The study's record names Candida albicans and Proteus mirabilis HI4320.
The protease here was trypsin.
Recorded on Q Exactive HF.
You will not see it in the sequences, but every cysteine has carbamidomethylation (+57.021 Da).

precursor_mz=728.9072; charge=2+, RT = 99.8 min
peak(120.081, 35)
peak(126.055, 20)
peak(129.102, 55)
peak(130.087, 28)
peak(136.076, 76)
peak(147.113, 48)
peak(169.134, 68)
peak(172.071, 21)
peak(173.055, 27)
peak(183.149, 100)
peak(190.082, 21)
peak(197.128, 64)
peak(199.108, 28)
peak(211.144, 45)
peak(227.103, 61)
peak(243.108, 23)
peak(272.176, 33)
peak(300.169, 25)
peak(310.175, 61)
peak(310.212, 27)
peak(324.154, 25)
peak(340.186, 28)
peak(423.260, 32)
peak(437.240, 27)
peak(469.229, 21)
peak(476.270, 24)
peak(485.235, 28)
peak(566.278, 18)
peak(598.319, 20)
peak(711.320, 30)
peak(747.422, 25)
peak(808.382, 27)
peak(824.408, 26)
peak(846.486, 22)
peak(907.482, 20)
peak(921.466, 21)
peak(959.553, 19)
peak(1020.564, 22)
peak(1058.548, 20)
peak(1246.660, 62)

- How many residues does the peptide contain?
  The peptide is 12 residues long.

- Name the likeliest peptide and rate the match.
  LPPEIENQLLYK
Match confidence: 99%

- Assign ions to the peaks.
  183.149 a(2); 136.076 immonium Y; 1246.660 y(10); 310.175 y(2); 129.102 y(1)-18; 147.113 y(1); 211.144 b(2); 423.260 y(3); 130.087 y(1)-17; 340.186 int. PEI; 485.235 int. IENQ; 437.240 b(4); 324.154 int. PPE; 1020.564 y(8); 921.466 b(8); 469.229 int. PEIE; 907.482 y(7); 566.278 int. PPEIE

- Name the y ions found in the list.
  y1, y2, y3, y7, y8 and y10.

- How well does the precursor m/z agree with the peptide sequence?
  The error is +1.7 ppm relative to the theoretical m/z of 728.9059.